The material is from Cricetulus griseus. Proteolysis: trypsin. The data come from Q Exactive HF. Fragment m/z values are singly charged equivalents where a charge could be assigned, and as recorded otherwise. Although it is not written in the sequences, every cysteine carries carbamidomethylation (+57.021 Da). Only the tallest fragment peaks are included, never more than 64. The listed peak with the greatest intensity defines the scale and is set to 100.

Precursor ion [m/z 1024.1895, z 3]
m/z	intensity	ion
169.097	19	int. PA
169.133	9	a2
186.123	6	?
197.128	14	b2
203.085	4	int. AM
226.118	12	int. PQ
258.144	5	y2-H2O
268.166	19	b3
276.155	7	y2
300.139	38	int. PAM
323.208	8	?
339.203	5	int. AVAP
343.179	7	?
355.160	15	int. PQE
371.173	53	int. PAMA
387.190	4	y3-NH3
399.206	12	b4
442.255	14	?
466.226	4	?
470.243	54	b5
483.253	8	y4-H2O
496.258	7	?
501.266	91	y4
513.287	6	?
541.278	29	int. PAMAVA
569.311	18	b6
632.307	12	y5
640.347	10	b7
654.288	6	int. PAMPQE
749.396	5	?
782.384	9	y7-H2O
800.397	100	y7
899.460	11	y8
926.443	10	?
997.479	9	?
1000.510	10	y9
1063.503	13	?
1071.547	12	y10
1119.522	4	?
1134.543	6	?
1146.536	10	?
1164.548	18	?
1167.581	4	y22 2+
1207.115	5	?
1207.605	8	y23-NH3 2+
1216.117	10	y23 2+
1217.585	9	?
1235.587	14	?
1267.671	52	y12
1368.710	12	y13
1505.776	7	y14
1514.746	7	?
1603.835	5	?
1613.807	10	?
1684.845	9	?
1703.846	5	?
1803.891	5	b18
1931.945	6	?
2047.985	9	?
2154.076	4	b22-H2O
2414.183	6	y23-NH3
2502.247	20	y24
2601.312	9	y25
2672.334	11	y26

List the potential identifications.
VPAMAVAPTSVHSSMVHTPVATVPAMPQEK (0.99)